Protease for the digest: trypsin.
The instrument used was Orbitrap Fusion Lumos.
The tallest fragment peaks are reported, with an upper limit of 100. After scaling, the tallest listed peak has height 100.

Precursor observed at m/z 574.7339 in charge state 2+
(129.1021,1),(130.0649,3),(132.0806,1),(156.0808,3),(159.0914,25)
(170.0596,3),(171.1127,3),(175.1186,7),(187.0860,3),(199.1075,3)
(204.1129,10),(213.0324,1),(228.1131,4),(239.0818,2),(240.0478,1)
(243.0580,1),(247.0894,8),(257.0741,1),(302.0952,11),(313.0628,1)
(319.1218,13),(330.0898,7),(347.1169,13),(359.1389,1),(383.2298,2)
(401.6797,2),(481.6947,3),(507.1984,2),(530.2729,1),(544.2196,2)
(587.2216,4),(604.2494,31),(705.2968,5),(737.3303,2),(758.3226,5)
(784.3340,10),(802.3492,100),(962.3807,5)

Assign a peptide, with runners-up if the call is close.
{"WC[+57.0215]PTPGC[+57.0215]DR": 0.99}

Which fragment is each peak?
m/z 159.0914: imm W
m/z 171.1127: internal PT-CO
m/z 175.1186: y1
m/z 199.1075: internal PT
m/z 319.1218: a2
m/z 347.1169: b2
m/z 359.1389: internal C[+57.0215]PT
m/z 401.6797: y7++
m/z 481.6947: y8++
m/z 507.1984: y4
m/z 587.2216: y5-NH3
m/z 604.2494: y5
m/z 705.2968: y6
m/z 784.3340: y7-H2O
m/z 802.3492: y7
m/z 962.3807: y8